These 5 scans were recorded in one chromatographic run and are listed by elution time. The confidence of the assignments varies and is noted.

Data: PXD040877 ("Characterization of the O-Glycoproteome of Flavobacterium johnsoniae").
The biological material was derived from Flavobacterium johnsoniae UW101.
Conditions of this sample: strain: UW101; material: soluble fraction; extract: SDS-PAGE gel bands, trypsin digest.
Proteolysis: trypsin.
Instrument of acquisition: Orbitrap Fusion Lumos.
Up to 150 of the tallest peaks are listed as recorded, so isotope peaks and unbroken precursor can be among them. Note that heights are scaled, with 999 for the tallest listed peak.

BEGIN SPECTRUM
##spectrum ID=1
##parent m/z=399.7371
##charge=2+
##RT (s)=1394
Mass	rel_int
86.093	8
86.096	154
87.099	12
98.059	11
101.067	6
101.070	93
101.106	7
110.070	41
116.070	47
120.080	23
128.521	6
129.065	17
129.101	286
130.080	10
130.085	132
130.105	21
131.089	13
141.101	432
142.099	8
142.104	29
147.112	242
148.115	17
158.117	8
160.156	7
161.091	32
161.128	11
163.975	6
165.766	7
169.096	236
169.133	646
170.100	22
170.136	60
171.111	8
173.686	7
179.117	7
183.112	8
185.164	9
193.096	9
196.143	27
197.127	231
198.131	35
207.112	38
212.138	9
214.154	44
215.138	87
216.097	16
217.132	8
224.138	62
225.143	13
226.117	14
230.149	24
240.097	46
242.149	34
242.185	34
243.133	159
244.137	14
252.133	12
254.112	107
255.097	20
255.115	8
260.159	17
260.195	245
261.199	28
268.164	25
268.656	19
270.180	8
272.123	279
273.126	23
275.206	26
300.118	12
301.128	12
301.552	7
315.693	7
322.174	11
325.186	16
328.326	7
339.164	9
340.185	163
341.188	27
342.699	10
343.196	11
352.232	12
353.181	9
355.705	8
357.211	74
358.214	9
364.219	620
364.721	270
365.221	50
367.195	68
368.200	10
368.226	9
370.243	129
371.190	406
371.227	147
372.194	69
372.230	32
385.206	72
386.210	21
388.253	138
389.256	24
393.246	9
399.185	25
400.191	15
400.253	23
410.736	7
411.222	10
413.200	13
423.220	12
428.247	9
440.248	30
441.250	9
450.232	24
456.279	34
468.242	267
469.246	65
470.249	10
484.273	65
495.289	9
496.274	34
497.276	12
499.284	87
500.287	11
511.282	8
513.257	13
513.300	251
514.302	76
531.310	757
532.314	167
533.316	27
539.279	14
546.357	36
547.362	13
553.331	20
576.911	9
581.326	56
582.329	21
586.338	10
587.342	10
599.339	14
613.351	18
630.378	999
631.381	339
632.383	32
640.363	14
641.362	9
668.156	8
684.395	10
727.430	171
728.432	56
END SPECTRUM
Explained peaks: y5 at 630.38, y4 at 531.31, internal PV-CO at 169.13, y6^2 at 364.22, a2 at 141.10, internal VE[Methyl]Q at 371.19, y5 isotope at 631.38, y1-H2O at 129.10, internal E[Methyl]Q at 272.12, y6^2 isotope at 364.72, internal PVE[Methyl]Q at 468.24, y4-H2O at 513.30, y2 at 260.20, y1 at 147.11, b2 at 169.10, internal PV at 197.13, y6 at 727.43, y4 isotope at 532.31, internal PVE[Methyl] at 340.19, internal VE[Methyl] at 243.13, imm L/I at 86.10, y3-NH3 at 371.23, y3 at 388.25, y1-NH3 at 130.09, y3-H2O at 370.24, internal E[Methyl]Q-H2O at 254.11, imm Q at 101.07, internal VE[Methyl]-CO at 215.14, y4-H2O isotope at 514.30, internal E[Methyl]QI at 385.21, internal VE[Methyl]Q isotope at 372.19, internal E[Methyl]QI-H2O at 367.20, internal VE[Methyl]QI at 484.27, internal PVE[Methyl]Q isotope at 469.25, internal PV-CO isotope at 170.14, y6 isotope at 728.43, internal PVE[Methyl]QI at 581.33, y6^2 2nd isotope at 365.22, internal QI-CO at 214.15, internal PV isotope at 198.13, y2-H2O at 242.19, internal QI at 242.15, y3-NH3 isotope at 372.23, y5 2nd isotope at 632.38, a2 isotope at 142.10, y2 isotope at 261.20, internal PVE[Methyl] isotope at 341.19, y4 2nd isotope at 533.32, b3 at 268.16, y3 isotope at 389.26, internal E[Methyl]Q isotope at 273.13, b2 isotope at 170.10, y1-H2O isotope at 130.11, internal PVE[Methyl]QI isotope at 582.33, internal E[Methyl]QI isotope at 386.21, y5-NH3 at 613.35, y1 isotope at 148.12, internal VE[Methyl] isotope at 244.14, b5 at 539.28, y1-NH3 isotope at 131.09, imm L/I isotope at 87.10, internal PVE[Methyl]-H2O at 322.17, internal PVE[Methyl]Q 2nd isotope at 470.25, internal E[Methyl]QI-H2O isotope at 368.20, b4 at 411.22, internal VE[Methyl]Q-H2O at 353.18, internal E[Methyl]Q-H2O isotope at 255.12, y6-NH3^2 at 355.71, a5 at 511.28, y5^2 at 315.69, imm K at 101.11
Proposed peptide: APVE[Methyl]QIK - very likely
Modified residues: methylation on E4
Formula: C36H63N9O11
Share of listed intensity explained: 87%
Protein: NAD-dependent epimerase/dehydratase (Fjoh_1200, A5FKP2)

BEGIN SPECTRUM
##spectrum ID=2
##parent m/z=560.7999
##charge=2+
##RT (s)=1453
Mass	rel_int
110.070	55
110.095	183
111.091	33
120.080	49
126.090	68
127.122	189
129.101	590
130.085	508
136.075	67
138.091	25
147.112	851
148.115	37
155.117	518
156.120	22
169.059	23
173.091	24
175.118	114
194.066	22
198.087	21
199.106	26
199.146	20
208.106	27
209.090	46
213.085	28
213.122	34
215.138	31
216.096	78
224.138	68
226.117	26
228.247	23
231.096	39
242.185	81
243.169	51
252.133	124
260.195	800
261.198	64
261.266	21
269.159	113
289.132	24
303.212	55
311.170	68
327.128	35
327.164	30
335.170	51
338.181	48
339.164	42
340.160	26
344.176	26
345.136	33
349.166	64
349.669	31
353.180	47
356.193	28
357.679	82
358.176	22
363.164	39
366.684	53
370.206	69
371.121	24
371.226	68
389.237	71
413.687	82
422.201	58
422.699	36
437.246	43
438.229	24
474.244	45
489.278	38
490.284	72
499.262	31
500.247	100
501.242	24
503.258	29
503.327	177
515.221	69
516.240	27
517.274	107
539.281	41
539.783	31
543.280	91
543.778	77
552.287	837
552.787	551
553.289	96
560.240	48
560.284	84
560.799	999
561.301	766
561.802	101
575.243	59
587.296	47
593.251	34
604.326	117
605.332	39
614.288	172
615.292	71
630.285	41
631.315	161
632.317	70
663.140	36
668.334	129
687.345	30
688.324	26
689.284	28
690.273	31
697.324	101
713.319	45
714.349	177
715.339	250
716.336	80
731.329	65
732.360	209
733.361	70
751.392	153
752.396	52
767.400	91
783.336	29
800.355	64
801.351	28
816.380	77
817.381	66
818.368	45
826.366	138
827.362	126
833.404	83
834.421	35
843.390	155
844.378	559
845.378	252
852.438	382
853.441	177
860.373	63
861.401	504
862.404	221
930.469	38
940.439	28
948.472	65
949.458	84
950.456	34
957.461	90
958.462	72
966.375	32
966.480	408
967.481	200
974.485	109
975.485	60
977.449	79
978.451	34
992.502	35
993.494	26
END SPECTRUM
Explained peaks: p^2 at 560.80, y1 at 147.11, p-NH3^2 at 552.29, y2 at 260.20, p^2 isotope at 561.30, y1-H2O at 129.10, b7-NH3 at 844.38, p-NH3^2 isotope at 552.79, b1 at 155.12, y1-NH3 at 130.09, b7 at 861.40, y8 at 966.48, y7 at 852.44, b7-NH3 isotope at 845.38, b6-NH3 at 715.34, b7 isotope at 862.40, b6 at 732.36, y8 isotope at 967.48, a1 at 127.12, b6-H2O at 714.35, y7 isotope at 853.44, b5-NH3 at 614.29, b5 at 631.32, b7-H2O at 843.39, y6 at 751.39, b2-NH3 at 252.13, y5 at 604.33, b2 at 269.16, b8 at 974.49, b4 at 517.27, p^2 2nd isotope at 561.80, b4-NH3 at 500.25, p-NH3^2 2nd isotope at 553.29, b8-NH3 at 957.46, y8-NH3 at 949.46, a7 at 833.40, b6-H2O^2 at 357.68, y2-H2O at 242.19, b6-NH3 isotope at 716.34, internal NT at 216.10, y4 at 490.28, b8-NH3 isotope at 958.46, b5-NH3 isotope at 615.29, y3 at 389.24, b6 isotope at 733.36, b5 isotope at 632.32, b3 at 370.21, y3-H2O at 371.23, y8-H2O at 948.47, y2 isotope at 261.20, b8 isotope at 975.49, b7-H2O^2 at 422.20, b6^2 at 366.68, y6 isotope at 752.40, y2-NH3 at 243.17, imm F at 120.08, y5-NH3 at 587.30, b3-NH3 at 353.18, internal NTF at 363.16, y5 isotope at 605.33, internal TE at 231.10, a4 at 489.28, y1 isotope at 148.12, b7-H2O^2 isotope at 422.70, y7-H2O at 834.42, internal NTE-H2O at 327.13, y8-NH3 isotope at 950.46, internal NTE at 345.14, b4-H2O at 499.26, internal TE-H2O at 213.09, internal TEI at 344.18, b1 isotope at 156.12, internal NT-H2O at 198.09
Proposed peptide: [Delta:H(2)C(2)]-KNTFNTEIK - very likely
Modified residues: an acetaldehyde adduct on the N-terminus
Share of listed intensity explained: 77%
Protein: Lipid/polyisoprenoid-binding YceI-like domain-containing protein (Fjoh_1778, A5FJ15)

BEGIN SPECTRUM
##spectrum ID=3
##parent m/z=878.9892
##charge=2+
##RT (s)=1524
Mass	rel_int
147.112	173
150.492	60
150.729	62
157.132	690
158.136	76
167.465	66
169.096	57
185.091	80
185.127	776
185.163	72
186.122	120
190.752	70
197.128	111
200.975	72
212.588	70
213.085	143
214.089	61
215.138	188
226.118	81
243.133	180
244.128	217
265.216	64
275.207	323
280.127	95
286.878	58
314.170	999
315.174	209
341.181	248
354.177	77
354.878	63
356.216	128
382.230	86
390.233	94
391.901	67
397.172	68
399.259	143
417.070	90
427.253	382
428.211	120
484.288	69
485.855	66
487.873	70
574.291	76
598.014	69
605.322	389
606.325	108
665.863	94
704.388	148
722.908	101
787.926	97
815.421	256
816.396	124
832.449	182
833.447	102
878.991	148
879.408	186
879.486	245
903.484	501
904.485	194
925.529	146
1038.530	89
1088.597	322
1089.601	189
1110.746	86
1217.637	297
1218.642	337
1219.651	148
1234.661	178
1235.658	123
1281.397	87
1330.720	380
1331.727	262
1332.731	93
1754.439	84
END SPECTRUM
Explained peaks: b3 at 314.17, b2 at 185.13, a2 at 157.13, y8 at 903.48, y5 at 605.32, b4 at 427.25, y11 at 1330.72, y10 isotope at 1218.64, y2 at 275.21, y9 at 1088.60, y10 at 1217.64, y11 isotope at 1331.73, y7-NH3 at 815.42, p^2 isotope at 879.49, internal DK at 244.13, b3 isotope at 315.17, y8 isotope at 904.49, y9 isotope at 1089.60, internal IE-CO at 215.14, y7 at 832.45, internal IE at 243.13, y1 at 147.11, y6 at 704.39, p^2 at 878.99, y10 2nd isotope at 1219.65, b8 at 925.53, a4 at 399.26, internal IEI at 356.22, y5 isotope at 606.33, y7 isotope at 833.45, y11^2 at 665.86, y3 at 390.23, y11 2nd isotope at 1332.73, a2 isotope at 158.14, internal K[Carbamidomethyl]AQV at 484.29
Proposed peptide: AIEILEK[Carbamidomethyl]AQVSQDKK - likely

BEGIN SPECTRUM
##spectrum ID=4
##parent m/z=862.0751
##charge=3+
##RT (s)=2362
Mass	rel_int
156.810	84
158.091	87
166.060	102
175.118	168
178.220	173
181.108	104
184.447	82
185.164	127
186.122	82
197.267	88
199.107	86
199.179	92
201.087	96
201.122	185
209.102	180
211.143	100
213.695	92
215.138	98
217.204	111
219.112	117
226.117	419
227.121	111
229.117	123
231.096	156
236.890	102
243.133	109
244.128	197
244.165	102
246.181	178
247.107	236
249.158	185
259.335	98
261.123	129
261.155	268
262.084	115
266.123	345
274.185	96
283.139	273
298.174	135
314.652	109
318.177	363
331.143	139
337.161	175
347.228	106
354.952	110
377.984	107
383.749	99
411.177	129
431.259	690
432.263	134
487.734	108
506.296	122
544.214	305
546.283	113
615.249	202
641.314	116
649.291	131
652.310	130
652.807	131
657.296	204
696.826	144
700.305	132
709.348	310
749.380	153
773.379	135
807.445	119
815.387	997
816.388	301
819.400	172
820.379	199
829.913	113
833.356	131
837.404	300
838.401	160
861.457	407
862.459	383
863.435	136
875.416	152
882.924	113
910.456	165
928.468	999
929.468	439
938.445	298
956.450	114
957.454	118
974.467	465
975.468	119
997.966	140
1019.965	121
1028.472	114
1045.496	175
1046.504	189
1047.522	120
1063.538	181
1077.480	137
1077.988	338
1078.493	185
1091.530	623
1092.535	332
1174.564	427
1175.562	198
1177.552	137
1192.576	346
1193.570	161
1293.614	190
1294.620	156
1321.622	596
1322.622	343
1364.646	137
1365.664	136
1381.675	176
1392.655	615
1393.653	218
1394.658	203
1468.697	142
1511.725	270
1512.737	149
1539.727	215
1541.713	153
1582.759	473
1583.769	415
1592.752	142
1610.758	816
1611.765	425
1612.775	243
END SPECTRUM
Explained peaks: b8 at 928.47, b7 at 815.39, b14 at 1610.76, y4 at 431.26, b9 at 1091.53, b12 at 1392.66, b11 at 1321.62, a14 at 1582.76, y8 at 974.47, b8 isotope at 929.47, b10-H2O at 1174.56, b14 isotope at 1611.77, a14 isotope at 1583.77, y3 at 318.18, b10 at 1192.58, internal HQ at 266.12, b11 isotope at 1322.62, b18^2 isotope at 1077.99, b9 isotope at 1092.54, y6 at 709.35, internal HQYD at 544.21, b7 isotope at 816.39, y7 at 837.40, b16^2 at 938.45, a13 at 1511.73, y2 at 261.16, b14 2nd isotope at 1612.78, b12 isotope at 1393.65, b13 at 1539.73, b12 2nd isotope at 1394.66, y7-NH3 at 820.38, b10-H2O isotope at 1175.56, y2-NH3 at 244.13, y9 isotope at 1046.50, b18^2 2nd isotope at 1078.49, internal DL-CO at 201.12, a9 at 1063.54, internal AH at 209.10, internal AHQ at 337.16, y9 at 1045.50, y7-H2O at 819.40, b8-H2O at 910.46, b10 isotope at 1193.57, y7 isotope at 838.40, internal TE at 231.10, a13 isotope at 1512.74, b12^2 at 696.83, b14-H2O at 1592.75, y17-NH3^2 at 997.97, b18^2 at 1077.48, y4 isotope at 432.26, b11-NH3^2 at 652.81, b11-H2O^2 at 652.31, internal DL at 229.12, b17^2 at 1019.97, y8 isotope at 975.47, y8-H2O isotope at 957.45, internal AF at 219.11, y8-H2O at 956.45, y9-NH3 at 1028.47, y5 at 546.28, internal IE at 243.13, y8^2 at 487.73, internal AH-CO at 181.11, internal IE-CO at 215.14, b2 at 201.09
Proposed peptide: [Acetyl]-TGTDRIELYTEAFAHQYDLGNK - likely

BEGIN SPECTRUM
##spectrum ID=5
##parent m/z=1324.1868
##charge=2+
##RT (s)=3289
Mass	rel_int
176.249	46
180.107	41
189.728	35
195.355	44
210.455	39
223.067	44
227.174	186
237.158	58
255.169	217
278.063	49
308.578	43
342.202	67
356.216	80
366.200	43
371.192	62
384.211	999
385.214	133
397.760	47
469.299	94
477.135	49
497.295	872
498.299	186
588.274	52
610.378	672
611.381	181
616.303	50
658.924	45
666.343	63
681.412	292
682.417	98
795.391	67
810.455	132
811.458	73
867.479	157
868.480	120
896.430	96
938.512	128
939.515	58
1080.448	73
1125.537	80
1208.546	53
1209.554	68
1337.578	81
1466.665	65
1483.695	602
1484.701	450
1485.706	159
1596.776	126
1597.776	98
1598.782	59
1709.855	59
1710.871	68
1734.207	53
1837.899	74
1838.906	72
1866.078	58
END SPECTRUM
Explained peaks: b3 at 384.21, b4 at 497.30, b5 at 610.38, y12 at 1483.70, y12 isotope at 1484.70, b6 at 681.41, b2 at 255.17, a2 at 227.17, b4 isotope at 498.30, b5 isotope at 611.38, y12 2nd isotope at 1485.71, b8 at 867.48, b3 isotope at 385.21, b7 at 810.46, b9 at 938.51, y13 at 1596.78, b8 isotope at 868.48, y13 isotope at 1597.78, b6 isotope at 682.42, y7 at 896.43, a4 at 469.30, y9 at 1125.54, a3 at 356.22, b7 isotope at 811.46, y14 isotope at 1710.87, y6 at 795.39, y12-NH3 at 1466.67, y5 at 666.34, internal LAEG at 371.19, y13 2nd isotope at 1598.78, y14 at 1709.86, b2-H2O at 237.16, b9 isotope at 939.52, internal PNFTQ at 588.27, b3-H2O at 366.20
Proposed peptide: [Acetyl]-VLELLAEGALLPNFTQTEFDKEK - very likely
Modified residues: acetylation on the N-terminus
Formula: C121H191N27O39
Share of listed intensity explained: 86%
Protein: Peptidase subfamily M16B-like protein (Fjoh_1543, A5FJP3)